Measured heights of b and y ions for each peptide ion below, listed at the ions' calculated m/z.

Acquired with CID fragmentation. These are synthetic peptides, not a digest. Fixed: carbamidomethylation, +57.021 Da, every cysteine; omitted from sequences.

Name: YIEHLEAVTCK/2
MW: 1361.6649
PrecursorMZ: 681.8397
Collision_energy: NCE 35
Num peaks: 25
277.155 19 b2+
307.143 20 y2+
354.173 1 y6++
393.195 1 b6++
406.197 10 b3+
408.191 67 y3+
478.248 2 b8++
479.245 68 y8++
507.260 28 y4+
528.772 2 b9++
543.766 98 y9++
578.297 54 y5+
600.308 27 y10++
608.787 2 b10++
656.340 52 b5+
707.339 100 y6+
785.383 38 b6+
820.423 98 y7+
856.420 30 b7+
955.488 61 b8+
957.482 87 y8+
1056.536 17 b9+
1086.525 85 y9+
1199.609 5 y10+
1216.567 8 b10+

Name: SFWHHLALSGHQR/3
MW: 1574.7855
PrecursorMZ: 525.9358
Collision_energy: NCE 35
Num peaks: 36
152.092 1 y2++
175.119 6 y1+
220.622 5 y3++
235.108 7 b2+
249.133 8 y4++
279.627 1 b4++
292.649 4 y5++
303.178 5 y2+
348.156 1 b5++
349.191 13 y6++
384.709 8 y7++
404.698 9 b6++
421.187 14 b3+
440.217 53 b7++
440.236 53 y3+
441.251 14 y8++
496.759 32 b8++
497.258 48 y4+
509.781 47 y9++
540.275 11 b9++
558.246 27 b4+
568.785 10 b10++
578.310 42 y10++
584.290 39 y5+
637.315 10 b11++
671.350 100 y11++
695.305 20 b5+
697.374 23 y6+
701.344 10 b12++
768.411 12 y7+
808.389 5 b6+
879.426 11 b7+
881.495 5 y8+
992.510 1 b8+
1018.554 5 y9+
1136.564 1 b10+

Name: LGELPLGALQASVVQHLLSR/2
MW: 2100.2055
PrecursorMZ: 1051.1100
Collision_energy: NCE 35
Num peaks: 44
300.155 1 b3+
375.235 3 y3+
413.239 2 b4+
488.319 5 y4+
510.292 2 b5+
555.325 1 y10++
619.354 1 y11++
623.376 3 b6+
625.378 13 y5+
680.398 1 b7+
711.415 1 y13++
739.926 2 y14++
751.435 8 b8+
753.437 19 y6+
796.468 1 y15++
807.454 1 b16++
844.994 100 y16++
852.505 23 y7+
863.996 8 b17++
864.519 8 b9+
901.536 23 y17++
920.538 2 b18++
951.573 9 y8+
966.057 4 y18++
992.578 6 b10+
994.568 3 y19++
1038.605 22 y9+
1063.615 2 b11+
1109.643 27 y10+
1150.647 2 b12+
1237.701 26 y11+
1249.715 4 b13+
1348.783 4 b14+
1350.785 22 y12+
1421.822 8 y13+
1476.842 2 b15+
1478.844 20 y14+
1591.928 2 y15+
1613.901 3 b16+
1688.981 15 y16+
1726.985 4 b17+
1802.065 1 y17+
1840.069 3 b18+
1927.101 2 b19+

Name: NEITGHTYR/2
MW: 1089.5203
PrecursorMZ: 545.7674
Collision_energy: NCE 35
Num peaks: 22
175.119 1 y1+
244.093 24 b2+
288.648 1 y4++
317.159 1 y5++
338.182 5 y2+
357.177 27 b3+
367.683 5 y6++
377.180 1 b7++
424.225 34 y7++
439.230 12 y3+
458.225 8 b4+
458.712 8 b8++
488.746 9 y8++
515.246 2 b5+
576.289 11 y4+
633.310 41 y5+
652.305 6 b6+
734.358 100 y6+
753.353 4 b7+
847.442 44 y7+
916.416 2 b8+
976.485 1 y8+

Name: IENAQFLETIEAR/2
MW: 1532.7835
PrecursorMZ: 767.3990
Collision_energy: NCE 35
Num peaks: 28
243.134 5 b2+
246.156 12 y2+
357.177 10 b3+
375.199 37 y3+
416.232 1 y7++
428.214 14 b4+
488.283 18 y4+
489.766 1 y8++
553.796 22 y9++
556.273 23 b5+
589.314 47 y10++
589.330 47 y5+
646.336 17 y11++
703.341 29 b6+
710.857 76 y12++
718.373 58 y6+
816.425 19 b7+
831.457 72 y7+
945.468 20 b8+
978.525 100 y8+
1046.515 9 b9+
1106.584 47 y9+
1159.599 14 b10+
1177.621 18 y10+
1288.642 13 b11+
1291.664 26 y11+
1359.679 5 b12+
1420.707 1 y12+

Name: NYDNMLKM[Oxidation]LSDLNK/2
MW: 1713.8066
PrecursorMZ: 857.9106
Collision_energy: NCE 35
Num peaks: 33
261.156 27 y2+
278.114 9 b2+
374.240 66 y3+
393.140 13 b3+
418.713 2 y7++
440.205 17 b7++
489.267 43 y4+
507.183 6 b4+
539.302 13 y9++
570.265 21 b9++
576.299 92 y5+
613.781 26 b10++
638.224 13 b5+
661.844 100 y11++
671.294 26 b11++
689.383 75 y6+
719.357 87 y12++
751.308 27 b6+
784.858 74 b13++
800.889 80 y13++
836.418 89 y7+
879.403 5 b7+
964.513 9 y8+
1026.438 44 b8+
1077.597 7 y9+
1139.522 67 b9+
1208.638 11 y10+
1226.554 8 b10+
1322.681 27 y11+
1341.581 93 b11+
1437.708 21 y12+
1454.665 29 b12+
1568.708 27 b13+

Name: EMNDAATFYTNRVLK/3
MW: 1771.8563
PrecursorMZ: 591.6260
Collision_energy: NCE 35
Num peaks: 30
258.187 1 y4++
260.197 1 y2+
261.090 1 b2+
315.208 1 y5++
359.265 2 y3+
365.732 3 y6++
375.133 1 b3+
447.264 10 y7++
490.160 1 b4+
515.366 2 y4+
520.798 13 y8++
561.197 1 b5+
571.322 32 y9++
606.840 100 y10++
629.409 1 y5+
632.234 1 b6+
642.359 66 y11++
699.872 36 y12++
707.806 1 b12++
730.457 1 y6+
733.282 1 b7+
756.894 53 y13++
757.341 53 b13++
813.883 1 b14++
822.414 1 y14++
880.351 1 b8+
893.520 1 y7+
1040.589 1 y8+
1043.414 1 b9+
1258.505 1 b11+

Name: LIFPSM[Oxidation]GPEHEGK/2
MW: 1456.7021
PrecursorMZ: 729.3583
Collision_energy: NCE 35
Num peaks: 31
204.134 1 y2+
227.175 3 b2+
333.177 1 y3+
348.669 1 y6++
374.244 3 b3+
377.180 1 y7++
450.698 1 y8++
470.236 2 y4+
471.297 1 b4+
494.214 4 y9++
542.740 51 y10++
558.329 1 b5+
599.278 1 y5+
616.274 100 y11++
627.795 1 b11++
656.306 1 b12++
672.816 2 y12++
696.331 3 y6+
705.364 2 b6+
753.353 6 y7+
762.385 1 b7+
859.438 1 b8+
900.388 3 y8+
987.420 4 y9+
988.481 2 b9+
1084.473 38 y10+
1125.540 2 b10+
1231.541 8 y11+
1254.582 4 b11+
1311.604 1 b12+
1344.625 1 y12+

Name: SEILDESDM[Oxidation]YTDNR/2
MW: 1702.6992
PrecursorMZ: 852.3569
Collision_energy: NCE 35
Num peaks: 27
289.162 19 y2+
330.166 27 b3+
404.189 22 y3+
443.250 16 b4+
505.237 48 y4+
509.201 1 y8++
558.277 17 b5+
631.236 3 y10++
668.300 47 y5+
687.320 44 b6+
687.778 44 y11++
744.320 68 y12++
774.352 14 b7+
808.841 2 y13++
815.335 28 y6+
889.379 15 b8+
930.362 46 y7+
1017.394 90 y8+
1036.414 22 b9+
1146.437 59 y9+
1199.477 30 b10+
1261.464 100 y10+
1300.525 21 b11+
1374.548 36 y11+
1415.552 15 b12+
1487.632 3 y12+
1529.595 9 b13+

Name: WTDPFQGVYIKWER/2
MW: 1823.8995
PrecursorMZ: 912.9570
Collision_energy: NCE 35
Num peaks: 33
288.134 1 b2+
304.162 1 y2+
403.161 1 b3+
490.241 6 y3+
497.279 1 y7++
500.214 1 b4+
525.790 1 y8++
589.819 3 y9++
618.336 10 y4+
647.282 1 b5+
663.354 3 y10++
668.340 1 b11++
711.880 100 y11++
731.420 6 y5+
761.380 1 b12++
769.394 15 y12++
775.341 3 b6+
819.917 3 y13++
832.362 1 b7+
894.483 18 y6+
931.431 3 b8+
993.552 3 y7+
1050.573 21 y8+
1094.494 2 b9+
1178.632 7 y9+
1207.578 3 b10+
1325.700 2 y10+
1335.673 1 b11+
1422.753 8 y11+
1521.753 1 b12+
1537.780 2 y12+
1638.828 1 y13+
1650.795 1 b13+

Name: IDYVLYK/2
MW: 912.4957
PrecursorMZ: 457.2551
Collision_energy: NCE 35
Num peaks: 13
147.113 2 y1+
229.118 40 b2+
310.176 10 y2+
343.200 1 y5++
392.182 6 b3+
400.713 1 y6++
423.260 15 y3+
491.250 6 b4+
522.329 13 y4+
604.334 4 b5+
685.392 100 y5+
767.397 3 b6+
800.419 46 y6+

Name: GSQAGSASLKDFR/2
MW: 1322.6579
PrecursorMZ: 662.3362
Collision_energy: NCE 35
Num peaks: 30
273.119 2 b3+
322.187 80 y2+
344.156 2 b4+
383.216 1 y6++
401.178 1 b5+
418.735 1 y7++
437.214 5 y3+
444.233 1 b10++
462.251 1 y8++
488.210 1 b6+
490.762 2 y9++
501.746 1 b11++
526.280 4 y10++
559.247 1 b7+
565.309 5 y4+
575.280 1 b12++
590.309 4 y11++
633.826 2 y12++
646.279 1 b8+
678.393 3 y5+
759.363 1 b9+
765.425 10 y6+
836.462 9 y7+
887.458 1 b10+
923.495 7 y8+
980.516 16 y9+
1002.485 100 b11+
1051.553 8 y10+
1149.553 2 b12+
1179.612 1 y11+

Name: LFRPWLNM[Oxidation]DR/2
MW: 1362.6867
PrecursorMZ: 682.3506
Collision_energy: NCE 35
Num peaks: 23
261.160 6 b2+
290.146 3 y2+
407.242 4 b6++
417.261 65 b3+
425.697 2 y6++
437.181 7 y3+
464.264 3 b7++
474.224 11 y7++
514.314 3 b4+
551.224 15 y4+
552.274 13 y8++
595.295 3 b9++
625.809 11 y9++
664.308 100 y5+
700.393 9 b5+
813.477 15 b6+
850.388 4 y6+
927.520 11 b7+
947.440 97 y7+
1074.555 5 b8+
1103.542 1 y8+
1189.582 61 b9+
1250.610 1 y9+